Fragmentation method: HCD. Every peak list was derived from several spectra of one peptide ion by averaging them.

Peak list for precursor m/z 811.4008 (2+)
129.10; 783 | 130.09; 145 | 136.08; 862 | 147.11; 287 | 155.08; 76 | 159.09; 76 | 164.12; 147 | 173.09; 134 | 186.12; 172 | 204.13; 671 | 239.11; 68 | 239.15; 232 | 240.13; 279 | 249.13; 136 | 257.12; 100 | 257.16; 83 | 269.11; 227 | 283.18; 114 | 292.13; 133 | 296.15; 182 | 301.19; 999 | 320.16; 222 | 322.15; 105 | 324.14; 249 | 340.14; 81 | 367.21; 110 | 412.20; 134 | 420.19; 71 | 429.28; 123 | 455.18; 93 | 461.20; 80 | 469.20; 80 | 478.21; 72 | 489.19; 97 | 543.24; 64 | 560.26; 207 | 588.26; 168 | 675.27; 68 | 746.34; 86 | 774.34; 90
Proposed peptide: VGYMHWYQQKPGK
Match confidence: almost certain
Also possible: none in contention
Mods: none; Formula: C76H108N20O18S; Monoisotopic mass: 1620.7871 Da; Matched intensity: 79%; Bonds covered: 7 of 12; Order taken from the database: V1-Y3, M4-H5, Y7-Q9
Annotation: a2 at 129.10; y1-NH3 at 130.09; imm Y at 136.08; y1 at 147.11; int. PG at 155.08; imm W at 159.09; y2-H2O at 186.12; y2 at 204.13; int. QQ at 257.12; int. QK at 257.16; int. MH at 269.11; y3-H2O at 283.18; int. YQ at 292.13; int. HW-CO at 296.15; y3 at 301.19; b3 at 320.16; int. HW at 324.14; int. YQQ at 420.19; y4 at 429.28; int. MHW at 455.18; int. WYQ at 478.21; int. GYMH at 489.19; a5 at 560.26; b5 at 588.26; a6 at 746.34; b6 at 774.34